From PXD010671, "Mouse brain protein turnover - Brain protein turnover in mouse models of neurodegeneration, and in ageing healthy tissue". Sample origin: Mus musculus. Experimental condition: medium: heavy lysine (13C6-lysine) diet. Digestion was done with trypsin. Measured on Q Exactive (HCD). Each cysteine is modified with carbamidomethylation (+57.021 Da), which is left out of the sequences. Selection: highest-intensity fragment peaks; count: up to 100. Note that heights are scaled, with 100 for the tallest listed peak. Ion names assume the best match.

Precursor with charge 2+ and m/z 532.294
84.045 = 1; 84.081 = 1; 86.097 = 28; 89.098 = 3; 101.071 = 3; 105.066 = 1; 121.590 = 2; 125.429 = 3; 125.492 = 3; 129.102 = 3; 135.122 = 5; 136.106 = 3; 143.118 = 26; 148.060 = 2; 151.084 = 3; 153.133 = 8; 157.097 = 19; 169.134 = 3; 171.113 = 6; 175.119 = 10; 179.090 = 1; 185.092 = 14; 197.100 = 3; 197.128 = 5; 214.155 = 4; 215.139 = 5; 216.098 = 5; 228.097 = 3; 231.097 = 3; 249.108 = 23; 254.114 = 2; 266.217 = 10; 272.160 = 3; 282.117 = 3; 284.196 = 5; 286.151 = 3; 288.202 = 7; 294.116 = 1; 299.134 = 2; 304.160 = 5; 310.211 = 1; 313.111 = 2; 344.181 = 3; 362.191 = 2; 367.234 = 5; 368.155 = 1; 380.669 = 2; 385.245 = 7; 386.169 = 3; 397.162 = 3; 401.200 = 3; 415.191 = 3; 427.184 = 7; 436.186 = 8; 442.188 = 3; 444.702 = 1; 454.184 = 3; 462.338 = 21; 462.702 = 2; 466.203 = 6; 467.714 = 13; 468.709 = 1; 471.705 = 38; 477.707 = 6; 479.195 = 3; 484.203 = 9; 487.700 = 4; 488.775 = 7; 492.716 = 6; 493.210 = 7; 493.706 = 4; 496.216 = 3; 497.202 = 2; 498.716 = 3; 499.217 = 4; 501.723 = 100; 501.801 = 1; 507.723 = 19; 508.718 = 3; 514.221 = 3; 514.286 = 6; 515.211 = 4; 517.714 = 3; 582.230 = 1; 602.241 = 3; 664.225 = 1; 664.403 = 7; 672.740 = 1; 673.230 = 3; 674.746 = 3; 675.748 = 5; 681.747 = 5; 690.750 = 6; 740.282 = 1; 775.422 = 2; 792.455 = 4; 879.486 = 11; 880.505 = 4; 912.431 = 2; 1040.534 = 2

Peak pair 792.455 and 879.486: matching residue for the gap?
A residue mass of 87.032, that of serine (S), matches the observed gap of 87.031.

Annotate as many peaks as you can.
[(86.097, "imm(L/I)"), (462.338, "y4"), (157.097, "a2"), (185.092, "b2"), (879.486, "y8"), (266.217, "y2"), (153.133, "y1"), (664.403, "y6"), (488.775, "y9++"), (135.122, "y1-H2O"), (515.211, "PSQSD internal"), (792.455, "y7"), (136.106, "y1-NH3"), (602.241, "b6"), (101.071, "imm(Q)"), (775.422, "y7-NH3"), (254.114, "b3-H2O"), (84.045, "imm(Q-NH3)"), (310.211, "PVL internal")]

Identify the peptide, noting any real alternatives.
SPSQSDPVLK[+6.0201] (prob. 0.99)

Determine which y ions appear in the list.
y1, y2, y4, y6, y7, y8 and y9.

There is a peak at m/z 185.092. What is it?
m/z 185.092: b2, the first 2 residues (SP), charge 1+.

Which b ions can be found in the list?
b2 and b6.

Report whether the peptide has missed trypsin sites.
Zero.